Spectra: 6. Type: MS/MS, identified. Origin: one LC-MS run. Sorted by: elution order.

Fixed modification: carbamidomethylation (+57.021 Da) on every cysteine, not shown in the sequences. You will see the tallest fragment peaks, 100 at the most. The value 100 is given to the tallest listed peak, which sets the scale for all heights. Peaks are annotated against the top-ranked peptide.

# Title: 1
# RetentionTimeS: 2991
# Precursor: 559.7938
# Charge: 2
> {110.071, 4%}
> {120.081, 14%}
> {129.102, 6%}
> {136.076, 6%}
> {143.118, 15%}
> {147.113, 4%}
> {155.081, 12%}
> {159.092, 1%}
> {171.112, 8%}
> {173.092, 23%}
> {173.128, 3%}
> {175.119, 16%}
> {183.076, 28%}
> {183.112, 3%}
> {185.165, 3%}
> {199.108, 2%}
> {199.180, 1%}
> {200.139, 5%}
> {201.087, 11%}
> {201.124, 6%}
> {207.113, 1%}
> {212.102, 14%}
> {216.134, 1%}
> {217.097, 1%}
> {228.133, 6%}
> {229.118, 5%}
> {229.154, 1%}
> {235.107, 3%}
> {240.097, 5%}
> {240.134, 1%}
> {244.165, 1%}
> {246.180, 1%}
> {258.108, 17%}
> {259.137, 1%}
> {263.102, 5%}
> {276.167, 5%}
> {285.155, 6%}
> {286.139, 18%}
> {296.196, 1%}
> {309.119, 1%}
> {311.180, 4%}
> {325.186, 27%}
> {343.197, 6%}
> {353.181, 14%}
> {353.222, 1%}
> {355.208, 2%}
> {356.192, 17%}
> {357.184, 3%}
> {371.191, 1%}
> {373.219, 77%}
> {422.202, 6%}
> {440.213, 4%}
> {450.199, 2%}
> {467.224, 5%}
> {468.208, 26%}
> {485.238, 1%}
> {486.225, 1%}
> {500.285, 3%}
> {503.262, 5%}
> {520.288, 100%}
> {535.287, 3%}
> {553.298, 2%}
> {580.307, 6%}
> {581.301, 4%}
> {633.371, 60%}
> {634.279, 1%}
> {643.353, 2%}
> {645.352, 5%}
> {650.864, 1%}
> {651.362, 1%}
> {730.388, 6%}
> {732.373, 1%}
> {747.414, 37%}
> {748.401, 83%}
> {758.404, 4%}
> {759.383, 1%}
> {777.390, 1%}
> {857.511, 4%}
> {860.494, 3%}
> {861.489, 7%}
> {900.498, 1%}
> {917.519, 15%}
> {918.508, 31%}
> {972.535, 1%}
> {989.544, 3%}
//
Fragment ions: {"imm(F)": 120.081, "GL-CO internal": 143.118, "GL internal": 171.112, "a2+": 173.092, "y1+": 175.119, "b2-H2O+": 183.076, "PT internal": 199.108, "b2+": 201.087, "LN[Deamidated]-CO internal": 201.124, "LN[Deamidated] internal": 229.118, "b3-H2O+": 240.097, "b3+": 258.108, "y2-NH3+": 259.137, "y2+": 276.167, "GLN[Deamidated] internal": 286.139, "a4+": 343.197, "b4-H2O+": 353.181, "y3-H2O+": 355.208, "y3-NH3+": 356.192, "b4+": 371.191, "y3+": 373.219, "b5-H2O+": 468.208, "b5+": 486.225, "y4-NH3+": 503.262, "y4+": 520.288, "b6-H2O+": 581.301, "y5+": 633.371, "y6-H2O+": 730.388, "y6+": 748.401, "y7+": 861.489, "y8-H2O+": 900.498, "y8+": 918.508, "y9+": 989.544}
Best hit: EAGLN[Deamidated]IFPTR, highly likely / EAGLNIFPTR at M+1, less likely
Deamidation and a 13C precursor both add about 1 Da.
Calculated monoisotopic mass: 1117.5768 Da
Protein match: Dynein axonemal intermediate chain 7 (DNAI7, Q6TDU7)
Precursor neutral mass: 1117.573 Da

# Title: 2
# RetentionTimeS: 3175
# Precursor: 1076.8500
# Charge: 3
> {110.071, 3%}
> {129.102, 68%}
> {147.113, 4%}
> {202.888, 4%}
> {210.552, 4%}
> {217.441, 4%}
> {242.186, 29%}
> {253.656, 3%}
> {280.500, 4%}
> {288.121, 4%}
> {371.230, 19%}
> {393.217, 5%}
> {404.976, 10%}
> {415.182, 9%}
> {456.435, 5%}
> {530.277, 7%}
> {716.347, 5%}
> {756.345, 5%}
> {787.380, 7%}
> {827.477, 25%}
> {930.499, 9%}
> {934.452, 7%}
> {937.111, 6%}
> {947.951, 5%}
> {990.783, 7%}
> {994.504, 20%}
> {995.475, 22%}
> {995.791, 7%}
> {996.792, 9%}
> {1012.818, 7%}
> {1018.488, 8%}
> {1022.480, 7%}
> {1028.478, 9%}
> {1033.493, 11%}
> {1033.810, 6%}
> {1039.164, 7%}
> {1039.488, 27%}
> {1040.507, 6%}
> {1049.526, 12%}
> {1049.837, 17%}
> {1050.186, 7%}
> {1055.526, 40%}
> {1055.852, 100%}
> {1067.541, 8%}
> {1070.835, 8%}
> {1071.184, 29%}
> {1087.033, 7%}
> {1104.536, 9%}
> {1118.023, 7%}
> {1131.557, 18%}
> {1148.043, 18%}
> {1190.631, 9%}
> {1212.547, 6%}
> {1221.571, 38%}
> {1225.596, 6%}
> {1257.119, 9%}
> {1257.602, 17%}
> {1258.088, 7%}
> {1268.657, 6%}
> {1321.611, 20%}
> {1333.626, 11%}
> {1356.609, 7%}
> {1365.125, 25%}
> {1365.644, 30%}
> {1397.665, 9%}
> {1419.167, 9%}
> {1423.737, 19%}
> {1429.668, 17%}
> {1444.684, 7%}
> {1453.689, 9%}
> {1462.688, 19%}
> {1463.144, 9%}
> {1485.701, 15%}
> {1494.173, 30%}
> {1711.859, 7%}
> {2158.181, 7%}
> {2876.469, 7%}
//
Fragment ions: {"imm(H)": 110.071, "y1-H2O+": 129.102, "y1+": 147.113, "b2+": 242.186, "SEA internal": 288.121, "b3+": 371.230, "y3+": 393.217, "y4+": 530.277, "b6+": 716.347, "b7+": 787.380, "y8-CH4SO+": 930.499, "b8+": 934.452, "y15++": 947.951, "y8+": 994.504, "y16-H2O++": 995.475, "y26+++": 1039.164, "b18-H2O++": 1040.507, "precursor-CH4SO+++": 1055.526, "precursor-CH4SO+++ 13C": 1055.852, "precursor-H2O+++": 1070.835, "precursor-NH3+++": 1071.184, "y18++": 1104.536, "b19++": 1118.023, "y9+": 1131.557, "y19++": 1148.043, "b11+": 1221.571, "y21++": 1257.119, "y22++": 1321.611, "y23-NH3++": 1356.609, "y23++": 1365.125, "y24-CH4SO++": 1397.665, "y24++": 1429.668, "y25-NH3++": 1485.701, "y25++": 1494.173}
Best hit: IKEESEAFSEALKEETEFHSTLYHM[Oxidation]VK, almost certain
Calculated monoisotopic mass: 3227.5333 Da
Protein match: Dynein axonemal intermediate chain 7 (DNAI7, Q6TDU7)
Precursor neutral mass: 3227.528 Da

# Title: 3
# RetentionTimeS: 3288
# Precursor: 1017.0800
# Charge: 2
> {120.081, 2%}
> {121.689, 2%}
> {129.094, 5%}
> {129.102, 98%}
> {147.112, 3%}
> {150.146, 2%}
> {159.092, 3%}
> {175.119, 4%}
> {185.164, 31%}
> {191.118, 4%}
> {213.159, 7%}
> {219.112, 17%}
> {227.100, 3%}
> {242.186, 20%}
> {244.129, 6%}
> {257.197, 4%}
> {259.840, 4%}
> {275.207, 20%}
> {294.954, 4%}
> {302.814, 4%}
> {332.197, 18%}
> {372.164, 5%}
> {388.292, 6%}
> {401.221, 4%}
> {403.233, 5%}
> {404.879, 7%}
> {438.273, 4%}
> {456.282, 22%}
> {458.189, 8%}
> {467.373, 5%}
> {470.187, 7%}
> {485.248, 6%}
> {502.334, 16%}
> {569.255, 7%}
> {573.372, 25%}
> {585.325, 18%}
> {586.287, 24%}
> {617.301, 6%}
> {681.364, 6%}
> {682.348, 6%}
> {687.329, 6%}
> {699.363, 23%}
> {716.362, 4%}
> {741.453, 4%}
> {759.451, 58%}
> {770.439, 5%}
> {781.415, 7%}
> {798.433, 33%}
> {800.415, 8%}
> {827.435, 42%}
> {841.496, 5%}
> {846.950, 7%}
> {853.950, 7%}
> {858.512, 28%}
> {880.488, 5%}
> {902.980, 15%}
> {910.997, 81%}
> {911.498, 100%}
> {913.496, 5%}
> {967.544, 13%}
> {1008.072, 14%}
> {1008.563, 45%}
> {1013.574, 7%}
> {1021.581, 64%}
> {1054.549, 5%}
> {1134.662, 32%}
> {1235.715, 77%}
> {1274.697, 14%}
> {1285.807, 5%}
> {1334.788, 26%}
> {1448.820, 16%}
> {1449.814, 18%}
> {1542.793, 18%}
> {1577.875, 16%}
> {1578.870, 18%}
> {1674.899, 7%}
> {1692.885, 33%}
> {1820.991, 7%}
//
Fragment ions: {"y1-H2O+": 129.102, "y1+": 147.112, "imm(W)": 159.092, "a2+": 185.164, "b2+": 213.159, "IK internal": 242.186, "KD internal": 244.129, "y2-H2O+": 257.197, "y2+": 275.207, "WAN internal": 372.164, "y3+": 388.292, "b4-H2O+": 438.273, "b4+": 456.282, "DENV internal": 458.189, "WANL internal": 485.248, "y4+": 502.334, "y5+": 573.372, "b5+": 585.325, "b6-H2O+": 681.364, "b6-NH3+": 682.348, "b6+": 699.363, "y6+": 759.451, "a7+": 770.439, "b7-NH3+": 781.415, "b7+": 798.433, "y7-NH3+": 841.496, "y14++": 846.950, "y7+": 858.512, "y15++": 910.997, "y15++ 13C": 911.498, "y16++": 967.544, "precursor-H2O++": 1008.072, "precursor-NH3++": 1008.563, "y8+": 1021.581, "y9+": 1134.662, "y10+": 1235.715, "b11+": 1274.697, "y11+": 1334.788, "y12+": 1448.820, "y12+ 13C": 1449.814, "y13+": 1577.875, "y13+ 13C": 1578.870, "y14-H2O+": 1674.899, "y14+": 1692.885, "y15+": 1820.991}
Best hit: VIKDENVTLYVWANLKK, highly likely
Calculated monoisotopic mass: 2032.1357 Da
Protein match: Dynein axonemal intermediate chain 7 (DNAI7, Q6TDU7)
Precursor neutral mass: 2032.145 Da

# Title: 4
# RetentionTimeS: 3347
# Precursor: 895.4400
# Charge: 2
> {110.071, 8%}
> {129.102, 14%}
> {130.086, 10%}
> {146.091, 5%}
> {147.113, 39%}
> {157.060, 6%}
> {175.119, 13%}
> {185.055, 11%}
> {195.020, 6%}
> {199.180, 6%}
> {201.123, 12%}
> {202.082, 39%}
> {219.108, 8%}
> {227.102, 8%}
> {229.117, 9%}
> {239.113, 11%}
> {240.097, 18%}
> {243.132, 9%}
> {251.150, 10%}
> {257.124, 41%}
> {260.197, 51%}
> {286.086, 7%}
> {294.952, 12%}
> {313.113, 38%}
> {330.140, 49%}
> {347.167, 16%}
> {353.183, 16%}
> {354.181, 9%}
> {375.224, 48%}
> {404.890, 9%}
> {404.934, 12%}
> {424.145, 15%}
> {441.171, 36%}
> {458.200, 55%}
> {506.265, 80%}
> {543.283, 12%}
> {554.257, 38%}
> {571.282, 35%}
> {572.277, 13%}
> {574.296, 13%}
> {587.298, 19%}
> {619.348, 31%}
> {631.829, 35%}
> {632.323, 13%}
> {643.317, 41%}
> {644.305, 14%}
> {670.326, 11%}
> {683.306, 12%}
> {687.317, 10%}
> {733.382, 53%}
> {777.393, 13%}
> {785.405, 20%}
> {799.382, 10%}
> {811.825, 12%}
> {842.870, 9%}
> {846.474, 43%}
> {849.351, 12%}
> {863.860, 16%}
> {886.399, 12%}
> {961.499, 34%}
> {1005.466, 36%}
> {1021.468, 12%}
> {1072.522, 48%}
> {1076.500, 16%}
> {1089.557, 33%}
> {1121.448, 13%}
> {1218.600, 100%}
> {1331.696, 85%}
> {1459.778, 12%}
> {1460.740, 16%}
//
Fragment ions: {"y1-H2O+": 129.102, "y1-NH3+": 130.086, "y1+": 147.113, "b2-NH3+": 185.055, "DL-CO internal": 201.123, "b2+": 202.082, "DL internal": 229.117, "LE internal": 243.132, "QQ internal": 257.124, "y2+": 260.197, "b3-NH3+": 313.113, "b3+": 330.140, "y3+": 375.224, "b4-NH3+": 441.171, "b4+": 458.200, "y4+": 506.265, "b5-NH3+": 554.257, "b5+": 571.282, "y5+": 619.348, "b6-NH3+": 683.306, "y13-H2O++": 785.405, "y7+": 846.474, "y8+": 961.499, "y9-NH3+": 1072.522, "y9+": 1089.557, "y10+": 1218.600, "y11+": 1331.696}
Best hit: SNQQLEQDLNIMDIK at M+1, highly likely
Calculated monoisotopic mass: 1787.8724 Da
Protein match: Ras GTPase-activating-like protein IQGAP3 (IQGAP3, Q86VI3)
Precursor neutral mass: 1788.865 Da (M+1 peak)

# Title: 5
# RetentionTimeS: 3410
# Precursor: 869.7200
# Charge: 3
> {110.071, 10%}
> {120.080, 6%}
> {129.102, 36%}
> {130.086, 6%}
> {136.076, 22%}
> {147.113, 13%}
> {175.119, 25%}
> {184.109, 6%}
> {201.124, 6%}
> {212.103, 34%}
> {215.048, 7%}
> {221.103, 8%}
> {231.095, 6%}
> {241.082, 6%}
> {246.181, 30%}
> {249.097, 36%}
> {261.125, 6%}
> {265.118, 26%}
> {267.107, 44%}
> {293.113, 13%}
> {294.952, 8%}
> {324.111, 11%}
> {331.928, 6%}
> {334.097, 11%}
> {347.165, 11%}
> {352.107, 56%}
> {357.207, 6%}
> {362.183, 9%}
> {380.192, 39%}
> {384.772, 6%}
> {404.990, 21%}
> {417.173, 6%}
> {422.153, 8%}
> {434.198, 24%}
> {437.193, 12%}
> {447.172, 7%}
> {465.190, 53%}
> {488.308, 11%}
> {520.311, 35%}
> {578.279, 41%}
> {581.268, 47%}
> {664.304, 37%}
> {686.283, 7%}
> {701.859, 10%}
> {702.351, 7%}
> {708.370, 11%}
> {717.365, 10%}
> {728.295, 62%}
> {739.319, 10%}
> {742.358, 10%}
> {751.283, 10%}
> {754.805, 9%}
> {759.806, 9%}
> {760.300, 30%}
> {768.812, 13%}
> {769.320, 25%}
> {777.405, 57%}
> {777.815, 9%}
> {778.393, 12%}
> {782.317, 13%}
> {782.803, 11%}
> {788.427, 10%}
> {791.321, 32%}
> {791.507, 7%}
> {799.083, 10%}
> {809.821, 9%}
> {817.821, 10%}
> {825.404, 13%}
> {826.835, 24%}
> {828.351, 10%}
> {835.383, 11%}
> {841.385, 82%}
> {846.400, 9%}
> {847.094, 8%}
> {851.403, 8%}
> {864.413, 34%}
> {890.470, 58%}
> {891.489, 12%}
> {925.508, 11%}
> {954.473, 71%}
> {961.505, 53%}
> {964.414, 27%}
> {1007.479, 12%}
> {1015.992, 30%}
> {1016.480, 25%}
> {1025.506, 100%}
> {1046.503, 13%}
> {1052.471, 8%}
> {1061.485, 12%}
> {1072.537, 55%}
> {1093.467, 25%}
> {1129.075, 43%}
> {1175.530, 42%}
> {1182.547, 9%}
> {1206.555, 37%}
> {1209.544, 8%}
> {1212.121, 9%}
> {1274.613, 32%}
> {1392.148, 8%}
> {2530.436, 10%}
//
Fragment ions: {"imm(H)": 110.071, "imm(F)": 120.080, "y1+": 175.119, "b2-H2O+": 249.097, "b2+": 267.107, "y3+": 347.165, "b3-H2O+": 362.183, "b3+": 380.192, "y4-NH3+": 417.173, "y4+": 434.198, "y5+": 581.268, "y6-CH4SO+": 664.304, "y6+": 728.295, "y7+": 841.385, "y8-CH4SO+": 890.470, "y8+": 954.473, "y9-CH4SO+": 961.505, "y9+": 1025.506}
Best hit: EHLTEACTENPNWALLM[Oxidation]FSGDR, highly likely
Calculated monoisotopic mass: 2606.1530 Da
Protein match: Dynein axonemal intermediate chain 7 (DNAI7, Q6TDU7)
Precursor neutral mass: 2606.138 Da

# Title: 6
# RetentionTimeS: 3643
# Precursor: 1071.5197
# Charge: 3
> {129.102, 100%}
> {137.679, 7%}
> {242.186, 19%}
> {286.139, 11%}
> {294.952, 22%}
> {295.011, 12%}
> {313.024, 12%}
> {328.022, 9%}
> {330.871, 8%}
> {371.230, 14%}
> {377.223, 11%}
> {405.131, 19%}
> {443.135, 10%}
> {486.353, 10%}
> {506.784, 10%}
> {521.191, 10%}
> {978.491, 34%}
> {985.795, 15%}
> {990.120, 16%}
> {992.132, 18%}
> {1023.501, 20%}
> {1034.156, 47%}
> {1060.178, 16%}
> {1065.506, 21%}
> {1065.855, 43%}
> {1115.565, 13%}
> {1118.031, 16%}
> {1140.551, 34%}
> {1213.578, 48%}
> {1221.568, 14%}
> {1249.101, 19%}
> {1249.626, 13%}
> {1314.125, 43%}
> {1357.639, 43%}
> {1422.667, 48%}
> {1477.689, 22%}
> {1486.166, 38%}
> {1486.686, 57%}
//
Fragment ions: {"y1-H2O+": 129.102, "b2+": 242.186, "b3+": 371.230, "y3+": 377.223, "y8+": 978.491, "y17-NH3++": 1023.501, "precursor-H2O+++": 1065.506, "precursor-NH3+++": 1065.855, "y9+": 1115.565, "b19++": 1118.031, "y20++": 1213.578, "b11+": 1221.568, "y21++": 1249.101, "y25-NH3++": 1477.689, "y25++": 1486.166}
Best hit: IKEESEAFSEALKEETEFHSTLYHMVK, highly likely
Calculated monoisotopic mass: 3211.5383 Da
Protein match: Dynein axonemal intermediate chain 7 (DNAI7, Q6TDU7)
Precursor neutral mass: 3211.537 Da

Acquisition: The sample analysed here came from Homo sapiens. Protease: trypsin. Precursors were fragmented using HCD.